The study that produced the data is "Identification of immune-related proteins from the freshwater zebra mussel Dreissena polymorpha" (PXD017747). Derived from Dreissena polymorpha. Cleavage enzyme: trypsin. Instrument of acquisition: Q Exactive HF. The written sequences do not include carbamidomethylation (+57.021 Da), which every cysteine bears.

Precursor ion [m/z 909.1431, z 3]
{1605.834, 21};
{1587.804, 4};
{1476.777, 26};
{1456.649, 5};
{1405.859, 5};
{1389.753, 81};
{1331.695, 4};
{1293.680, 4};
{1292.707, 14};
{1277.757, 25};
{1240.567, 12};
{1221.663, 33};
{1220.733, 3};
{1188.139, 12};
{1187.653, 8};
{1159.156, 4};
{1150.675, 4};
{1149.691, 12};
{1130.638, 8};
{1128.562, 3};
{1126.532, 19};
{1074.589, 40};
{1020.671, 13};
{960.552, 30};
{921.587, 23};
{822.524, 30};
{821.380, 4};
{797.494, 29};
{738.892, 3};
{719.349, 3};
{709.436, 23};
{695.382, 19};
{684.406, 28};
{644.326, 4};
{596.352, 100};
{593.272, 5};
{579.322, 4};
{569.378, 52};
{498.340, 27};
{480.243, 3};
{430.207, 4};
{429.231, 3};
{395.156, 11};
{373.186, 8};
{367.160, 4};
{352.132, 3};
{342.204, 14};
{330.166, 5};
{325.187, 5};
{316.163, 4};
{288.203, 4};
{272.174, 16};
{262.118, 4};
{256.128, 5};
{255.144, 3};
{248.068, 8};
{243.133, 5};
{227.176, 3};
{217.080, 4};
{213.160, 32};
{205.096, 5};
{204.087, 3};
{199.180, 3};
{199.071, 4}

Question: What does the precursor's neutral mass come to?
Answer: The expression (m/z − 1.00728) × 3 evaluates to 2724.407 Da.

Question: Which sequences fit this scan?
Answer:
#1 GFM(ox)GPNQLADCLKGAEVVLIPAGVPR - near certain

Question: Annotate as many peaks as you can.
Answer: 272.174 [y2]; 596.352 [y6]; 709.436 [y7]; 822.524 [y8]; 921.587 [y9]; 1020.671 [y10]; 1149.691 [y11]; 1220.733 [y12]; 1277.757 [y13]; 1405.859 [y14]; 1159.156 [y22 2+]; 1187.653 [y23 2+]; 205.096 [b2]; 352.132 [b3]; 255.144 [y2-NH3]; 579.322 [y6-NH3]; 325.187 [internal-PAGV]

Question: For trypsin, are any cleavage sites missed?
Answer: Missed after K13; count 1.